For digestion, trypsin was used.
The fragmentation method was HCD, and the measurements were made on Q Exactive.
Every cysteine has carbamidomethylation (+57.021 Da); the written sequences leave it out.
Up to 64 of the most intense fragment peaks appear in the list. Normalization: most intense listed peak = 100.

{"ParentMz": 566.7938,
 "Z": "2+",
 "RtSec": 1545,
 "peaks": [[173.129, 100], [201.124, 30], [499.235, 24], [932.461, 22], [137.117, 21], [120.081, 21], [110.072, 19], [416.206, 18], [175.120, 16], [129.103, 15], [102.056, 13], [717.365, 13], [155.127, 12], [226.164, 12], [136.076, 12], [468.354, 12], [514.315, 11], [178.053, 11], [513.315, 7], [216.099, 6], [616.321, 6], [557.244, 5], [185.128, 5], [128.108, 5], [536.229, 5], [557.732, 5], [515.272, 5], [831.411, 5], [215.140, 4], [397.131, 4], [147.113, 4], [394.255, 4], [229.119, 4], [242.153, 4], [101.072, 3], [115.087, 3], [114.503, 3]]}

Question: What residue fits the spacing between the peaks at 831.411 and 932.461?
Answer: The gap amounts to 101.050; the matching residue is threonine (T) at residue mass 101.048.

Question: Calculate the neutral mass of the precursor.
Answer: Using (m/z − 1.00728) × 2, the mass is 1131.573 Da.

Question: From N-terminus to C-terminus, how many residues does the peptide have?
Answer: Residue count: 10.

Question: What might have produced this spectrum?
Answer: SITNTTVCTK(+8.01)
Estimated confidence: 0.99

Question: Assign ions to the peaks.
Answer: 137.117 y1-H2O+, 155.127 y1+, 173.129 a2+, 201.124 b2+, 215.140 internal IT, 216.099 internal TN, 416.206 b4+, 515.272 y4+, 616.321 y5+, 717.365 b7+, 831.411 y7+, 932.461 y8+

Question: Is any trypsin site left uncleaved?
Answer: Zero.

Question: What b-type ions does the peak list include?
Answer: b2, b4 and b7.